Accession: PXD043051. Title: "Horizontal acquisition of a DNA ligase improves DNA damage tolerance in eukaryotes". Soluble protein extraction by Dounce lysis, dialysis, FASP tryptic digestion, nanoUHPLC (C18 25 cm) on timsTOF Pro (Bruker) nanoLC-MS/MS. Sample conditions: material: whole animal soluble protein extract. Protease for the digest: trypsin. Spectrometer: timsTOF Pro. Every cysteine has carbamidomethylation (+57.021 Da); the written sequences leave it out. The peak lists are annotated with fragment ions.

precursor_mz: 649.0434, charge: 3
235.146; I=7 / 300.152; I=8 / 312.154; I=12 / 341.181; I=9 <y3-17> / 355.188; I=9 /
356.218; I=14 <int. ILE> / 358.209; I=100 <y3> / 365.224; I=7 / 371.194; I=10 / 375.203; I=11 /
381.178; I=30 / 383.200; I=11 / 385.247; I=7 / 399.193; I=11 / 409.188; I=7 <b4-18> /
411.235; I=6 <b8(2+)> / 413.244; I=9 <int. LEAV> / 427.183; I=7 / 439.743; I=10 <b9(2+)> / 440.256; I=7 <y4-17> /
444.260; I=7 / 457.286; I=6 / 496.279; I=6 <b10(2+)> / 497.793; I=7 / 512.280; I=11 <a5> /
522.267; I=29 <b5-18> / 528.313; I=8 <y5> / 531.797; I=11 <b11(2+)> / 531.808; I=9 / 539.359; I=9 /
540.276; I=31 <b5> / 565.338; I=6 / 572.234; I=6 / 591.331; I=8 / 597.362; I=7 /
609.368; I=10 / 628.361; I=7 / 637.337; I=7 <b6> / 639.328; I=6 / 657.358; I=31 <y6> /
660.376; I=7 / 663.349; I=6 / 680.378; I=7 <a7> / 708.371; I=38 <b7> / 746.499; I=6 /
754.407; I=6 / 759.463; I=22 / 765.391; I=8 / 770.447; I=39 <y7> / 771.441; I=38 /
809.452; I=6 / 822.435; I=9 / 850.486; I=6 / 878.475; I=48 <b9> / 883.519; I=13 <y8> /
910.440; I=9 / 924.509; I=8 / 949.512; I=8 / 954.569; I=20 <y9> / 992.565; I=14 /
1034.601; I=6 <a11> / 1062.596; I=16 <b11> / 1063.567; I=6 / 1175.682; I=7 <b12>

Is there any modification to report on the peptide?
Nope.

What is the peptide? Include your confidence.
1) STHTLPAIGLAILEAVPNK (0.99)